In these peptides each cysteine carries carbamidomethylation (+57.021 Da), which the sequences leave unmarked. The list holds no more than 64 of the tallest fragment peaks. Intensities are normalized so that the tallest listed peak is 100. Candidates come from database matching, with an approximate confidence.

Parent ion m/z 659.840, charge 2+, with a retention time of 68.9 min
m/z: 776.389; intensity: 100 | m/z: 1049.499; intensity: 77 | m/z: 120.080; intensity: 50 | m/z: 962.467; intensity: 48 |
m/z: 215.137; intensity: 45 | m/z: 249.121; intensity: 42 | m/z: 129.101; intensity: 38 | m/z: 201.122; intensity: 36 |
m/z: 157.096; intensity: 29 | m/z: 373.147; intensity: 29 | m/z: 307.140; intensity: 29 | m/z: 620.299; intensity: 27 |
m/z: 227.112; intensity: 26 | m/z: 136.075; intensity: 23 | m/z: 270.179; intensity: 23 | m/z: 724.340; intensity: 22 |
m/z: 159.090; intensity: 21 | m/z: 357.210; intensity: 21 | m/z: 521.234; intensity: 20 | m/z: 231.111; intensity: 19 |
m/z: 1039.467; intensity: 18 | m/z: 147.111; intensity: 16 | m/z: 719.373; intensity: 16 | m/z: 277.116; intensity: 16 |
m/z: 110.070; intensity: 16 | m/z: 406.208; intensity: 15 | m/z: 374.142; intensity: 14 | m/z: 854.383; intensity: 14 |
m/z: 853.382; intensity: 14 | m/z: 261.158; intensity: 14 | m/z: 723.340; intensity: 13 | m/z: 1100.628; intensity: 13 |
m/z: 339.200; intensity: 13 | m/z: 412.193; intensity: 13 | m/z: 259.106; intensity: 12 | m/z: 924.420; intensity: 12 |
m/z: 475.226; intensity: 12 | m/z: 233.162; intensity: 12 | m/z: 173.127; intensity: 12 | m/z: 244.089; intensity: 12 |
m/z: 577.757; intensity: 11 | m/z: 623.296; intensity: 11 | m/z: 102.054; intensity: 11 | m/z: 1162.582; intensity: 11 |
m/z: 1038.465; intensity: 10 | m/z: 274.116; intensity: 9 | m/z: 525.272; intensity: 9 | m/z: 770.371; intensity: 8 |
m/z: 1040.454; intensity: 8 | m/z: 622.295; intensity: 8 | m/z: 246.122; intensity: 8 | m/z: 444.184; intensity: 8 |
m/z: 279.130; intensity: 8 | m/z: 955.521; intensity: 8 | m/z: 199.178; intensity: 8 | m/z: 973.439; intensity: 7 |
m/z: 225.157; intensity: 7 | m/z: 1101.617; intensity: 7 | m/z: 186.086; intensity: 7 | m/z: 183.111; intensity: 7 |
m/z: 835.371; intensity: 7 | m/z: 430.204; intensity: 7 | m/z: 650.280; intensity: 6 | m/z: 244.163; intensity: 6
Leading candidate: GVISWGVVDVCK [99%]
PTMs: only the fixed ones
Calculated mass: 1317.6751 Da
Taxon: Homo sapiens
Termini: one end was not made by the enzyme
Residues the ladder does not order: G1-V2
What each peak is: 129.101 is a2 | 147.111 is y1 | 157.096 is b2 | 159.090 is imm W | 173.127 is int(IS-CO) | 183.111 is int(IS-H2O) | 201.122 is int(IS) | 246.122 is int(SW-CO) | 270.179 is b3 | 274.116 is int(SW) | 307.140 is y2 | 339.200 is b4-H2O | 357.210 is b4 | 406.208 is y3 | 430.204 is int(SWGV) | 521.234 is y4 | 525.272 is b5-H2O | 620.299 is y5 | 719.373 is y6 | 776.389 is y7 | 962.467 is y8 | 1049.499 is y9 | 1162.582 is y10

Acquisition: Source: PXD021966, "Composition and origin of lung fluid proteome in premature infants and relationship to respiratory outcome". Taxonomy: Homo sapiens. Global proteomics of tracheal aspirate and plasma from intubated extremely premature infants with lung injury, to find the composition and origin of lung fluid proteins and candidate biomarkers of later respiratory outcome. This deposit contains tracheal aspirate and plasma runs from different infants. Conditions of this sample: material: tracheal aspirate; clinical group: intubated premature infant with lung injury. Digestion enzyme: trypsin. Acquired on Q Exactive with HCD.